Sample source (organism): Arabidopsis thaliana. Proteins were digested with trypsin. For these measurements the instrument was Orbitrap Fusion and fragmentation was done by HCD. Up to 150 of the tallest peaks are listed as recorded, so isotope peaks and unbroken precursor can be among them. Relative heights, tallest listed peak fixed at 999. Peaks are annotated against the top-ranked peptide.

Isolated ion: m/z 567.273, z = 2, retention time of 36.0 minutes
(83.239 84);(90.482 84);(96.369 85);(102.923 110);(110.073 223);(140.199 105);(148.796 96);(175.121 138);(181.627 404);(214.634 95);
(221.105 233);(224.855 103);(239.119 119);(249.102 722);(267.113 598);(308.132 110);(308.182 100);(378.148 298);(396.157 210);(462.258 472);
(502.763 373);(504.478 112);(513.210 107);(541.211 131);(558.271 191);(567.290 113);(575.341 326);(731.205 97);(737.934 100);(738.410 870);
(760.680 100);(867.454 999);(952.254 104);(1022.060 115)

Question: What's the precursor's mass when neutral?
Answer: Mass (neutral) 1132.531 Da, computed as (m/z − 1.00728) × 2.

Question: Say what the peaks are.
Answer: 175.121 = y1; 462.258 = y4; 575.341 = y5; 738.410 = y6; 867.454 = y7; 502.763 = y8(2+); 267.113 = b2; 396.157 = b3; 249.102 = b2-H2O; 378.148 = b3-H2O; 541.211 = b4-H2O; 239.119 = a2; 558.271 = precursor-H2O(2+); 110.073 = H immonium

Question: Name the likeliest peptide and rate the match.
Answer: EHEYIGMVR [99%]

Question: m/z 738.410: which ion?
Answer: Ion y6 is the peak at m/z 738.410: the last 6 residues (YIGMVR), charge 1+.

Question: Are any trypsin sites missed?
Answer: None were missed.

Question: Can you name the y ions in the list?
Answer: y1, y4, y5, y6, y7 and y8.

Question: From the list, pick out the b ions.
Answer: b2 and b3.